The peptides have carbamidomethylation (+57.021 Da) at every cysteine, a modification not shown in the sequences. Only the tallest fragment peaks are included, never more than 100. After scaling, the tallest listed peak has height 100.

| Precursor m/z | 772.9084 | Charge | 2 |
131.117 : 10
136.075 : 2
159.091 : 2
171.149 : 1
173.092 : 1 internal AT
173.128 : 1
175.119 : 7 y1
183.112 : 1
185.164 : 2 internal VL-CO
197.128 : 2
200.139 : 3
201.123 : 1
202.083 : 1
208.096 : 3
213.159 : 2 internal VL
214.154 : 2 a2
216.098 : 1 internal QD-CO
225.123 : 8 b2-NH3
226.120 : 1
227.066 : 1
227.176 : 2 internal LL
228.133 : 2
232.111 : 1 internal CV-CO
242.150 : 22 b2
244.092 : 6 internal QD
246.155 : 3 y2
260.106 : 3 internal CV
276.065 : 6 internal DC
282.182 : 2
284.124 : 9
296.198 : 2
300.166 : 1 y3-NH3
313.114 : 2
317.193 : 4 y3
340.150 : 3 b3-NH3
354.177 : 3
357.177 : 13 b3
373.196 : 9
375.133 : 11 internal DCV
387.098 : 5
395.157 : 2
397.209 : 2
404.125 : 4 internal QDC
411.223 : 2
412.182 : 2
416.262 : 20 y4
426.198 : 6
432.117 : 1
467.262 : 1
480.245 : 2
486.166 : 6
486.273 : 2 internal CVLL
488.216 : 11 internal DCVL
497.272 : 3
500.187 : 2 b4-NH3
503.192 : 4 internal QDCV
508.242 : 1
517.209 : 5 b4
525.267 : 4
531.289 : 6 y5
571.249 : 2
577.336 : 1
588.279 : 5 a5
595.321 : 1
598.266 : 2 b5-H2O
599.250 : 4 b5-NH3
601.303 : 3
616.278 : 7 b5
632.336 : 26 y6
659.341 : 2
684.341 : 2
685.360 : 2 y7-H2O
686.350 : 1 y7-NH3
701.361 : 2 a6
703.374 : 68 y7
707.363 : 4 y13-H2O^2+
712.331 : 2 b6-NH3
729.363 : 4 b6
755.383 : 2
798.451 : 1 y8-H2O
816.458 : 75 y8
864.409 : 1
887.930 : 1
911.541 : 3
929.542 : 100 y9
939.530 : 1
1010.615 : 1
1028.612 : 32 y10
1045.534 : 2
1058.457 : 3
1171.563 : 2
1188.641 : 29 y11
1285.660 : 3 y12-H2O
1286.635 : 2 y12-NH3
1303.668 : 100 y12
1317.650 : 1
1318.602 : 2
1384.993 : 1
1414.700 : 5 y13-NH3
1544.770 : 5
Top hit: LQDCVLLATDVAAR, almost certain
PTMs: only the fixed ones
Elemental formula: C65H113N19O22S
Precursor mass error: -0.4 ppm
Explained intensity: 82%
Bonds covered: 12 of 13
Source protein: ATP-dependent RNA helicase DDX24 (Ddx24, Q9ESV0)
Species: Mus musculus
Neutral mass: 1543.802 Da
Stretches of unproven order: L1-Q2

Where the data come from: Material from Mus musculus was analysed. Experimental condition: strain: EGFP-SSC cell line; material: spermatogonial stem cell lysate; treatment: H3S10ph peptide bait; time: 48 h differentiation co-culture; extract: biotin-streptavidin peptide pull-down, on-bead digest. The enzyme used for digestion was trypsin. The data come from Orbitrap Fusion Lumos. The software merged each recognised isotope cluster into one peak at charge 1.